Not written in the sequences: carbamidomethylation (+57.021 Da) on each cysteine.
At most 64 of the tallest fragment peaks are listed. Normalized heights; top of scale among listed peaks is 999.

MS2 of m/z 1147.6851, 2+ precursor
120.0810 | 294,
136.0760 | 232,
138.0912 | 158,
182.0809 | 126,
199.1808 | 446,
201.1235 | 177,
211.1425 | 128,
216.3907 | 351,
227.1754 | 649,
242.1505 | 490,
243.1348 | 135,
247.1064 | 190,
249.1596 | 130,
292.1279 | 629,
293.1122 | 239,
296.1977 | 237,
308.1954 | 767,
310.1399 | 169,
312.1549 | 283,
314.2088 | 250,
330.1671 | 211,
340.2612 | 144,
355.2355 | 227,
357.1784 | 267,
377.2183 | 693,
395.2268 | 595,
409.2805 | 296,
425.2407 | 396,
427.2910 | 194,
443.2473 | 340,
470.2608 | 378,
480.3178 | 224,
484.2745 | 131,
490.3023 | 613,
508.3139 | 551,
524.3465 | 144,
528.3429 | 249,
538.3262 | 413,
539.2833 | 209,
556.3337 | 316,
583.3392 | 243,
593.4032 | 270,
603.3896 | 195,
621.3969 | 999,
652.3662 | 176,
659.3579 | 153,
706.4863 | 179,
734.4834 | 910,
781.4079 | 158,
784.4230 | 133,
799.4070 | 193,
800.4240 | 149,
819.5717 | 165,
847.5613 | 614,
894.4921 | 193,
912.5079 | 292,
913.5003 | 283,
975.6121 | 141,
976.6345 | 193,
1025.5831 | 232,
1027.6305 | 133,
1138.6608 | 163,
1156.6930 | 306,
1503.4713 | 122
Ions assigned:
182.08  y1
310.14  y2
1156.69  y10
227.18  b2
443.25  b4
556.33  b5
912.51  b9
1025.58  b10
1138.66  b11
292.13  y2-H2O
293.11  y2-NH3
425.24  b4-H2O
538.33  b5-H2O
894.49  b9-H2O
199.18  a2
242.15  int. GAL
296.20  int. SII-H2O
308.20  int. LPP
312.15  int. LES-H2O
314.21  int. SII
330.17  int. LES
340.26  int. LLL
355.24  int. LLQ
357.18  int. IDGA
395.23  int. PPLS
427.29  int. LSLL
508.31  int. PPLSL
524.35  int. PLSLL
621.40  int. PPLSLL
136.08  imm Y
Call: ILESIIDGALLPPLSLLLLQY
Match probability: 0.90
Formula: C110H184N22O30
Precursor error: +0.3 ppm
Cleavages seen: 8 of 20
Protein match: Probable ATPase (PMI0740, B4ET52)
Taxon: Proteus mirabilis
Neutral mass: 2293.356 Da
Peptide ends: one end was not made by the enzyme
Residues whose order the peaks leave open: E3-S4, I6-A9, P12-L19

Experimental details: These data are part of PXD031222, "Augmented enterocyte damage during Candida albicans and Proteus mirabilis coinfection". Species listed for the study: Candida albicans and Proteus mirabilis HI4320. Sample conditions: strain: HI4320; medium: KBM cell culture medium; treatment: none (unconditioned medium); time: 5 h. Protease for the digest: trypsin. These spectra were measured on Q Exactive HF.